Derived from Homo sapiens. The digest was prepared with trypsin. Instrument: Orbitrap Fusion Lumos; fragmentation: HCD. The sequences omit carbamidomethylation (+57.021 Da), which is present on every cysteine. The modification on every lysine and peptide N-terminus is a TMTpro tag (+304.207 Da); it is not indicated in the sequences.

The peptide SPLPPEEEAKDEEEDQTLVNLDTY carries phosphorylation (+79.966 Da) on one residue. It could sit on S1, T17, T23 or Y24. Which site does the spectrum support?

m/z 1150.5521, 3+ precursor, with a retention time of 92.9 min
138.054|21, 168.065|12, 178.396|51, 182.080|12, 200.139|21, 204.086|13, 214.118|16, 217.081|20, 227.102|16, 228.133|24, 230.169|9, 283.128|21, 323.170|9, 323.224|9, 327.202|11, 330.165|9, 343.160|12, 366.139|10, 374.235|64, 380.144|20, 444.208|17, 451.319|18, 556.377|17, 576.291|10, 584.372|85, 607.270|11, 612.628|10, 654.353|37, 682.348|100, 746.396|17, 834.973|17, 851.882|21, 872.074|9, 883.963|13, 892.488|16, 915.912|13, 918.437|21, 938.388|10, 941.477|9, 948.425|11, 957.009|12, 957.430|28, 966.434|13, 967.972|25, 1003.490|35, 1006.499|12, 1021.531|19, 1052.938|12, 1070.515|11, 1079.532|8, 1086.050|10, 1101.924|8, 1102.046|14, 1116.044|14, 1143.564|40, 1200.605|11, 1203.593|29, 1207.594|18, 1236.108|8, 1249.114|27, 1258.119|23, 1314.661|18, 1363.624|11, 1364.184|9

The site is S1: S[Phospho]PLPPEEEAKDEEEDQTLVNLDTY. On the basis of b3 at 682.348, b10(2+) at 883.963 and b13(2+) at 1070.515, the site that fits is S1, not T17. Ion evidence (y2 at 283.128, b3 at 682.348 and b10(2+) at 883.963) fits S1, not T23. The signal assigned to y2 at 283.128, b3 at 682.348 and b10(2+) at 883.963 is compatible with S1 and not with Y24.

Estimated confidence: firm
Identified fragments: 182.080 -> y1, 200.139 -> NL-CO internal, 214.118 -> VN internal, 217.081 -> DT internal, 227.102 -> PE internal, 228.133 -> NL internal, 283.128 -> y2, 327.202 -> LVN internal, 330.165 -> LDT internal, 343.160 -> NLD internal, 380.144 -> y3-H2O, 444.208 -> NLDT internal, 584.372 -> b3-H3PO4, 607.270 -> y5-H2O, 654.353 -> a3, 682.348 -> b3, 834.973 -> b10-H3PO4(2+), 883.963 -> b10(2+), 892.488 -> b11-H3PO4(2+), 941.477 -> b11(2+), 957.009 -> b12-H3PO4(2+), 1021.531 -> b13-H3PO4(2+), 1070.515 -> b13(2+), 1086.050 -> b14-H3PO4(2+), 1143.564 -> b15-H3PO4(2+), 1207.594 -> b16-H3PO4(2+), 1258.119 -> b17-H3PO4(2+), 1314.661 -> b18-H3PO4(2+), 1364.184 -> b19-H3PO4(2+)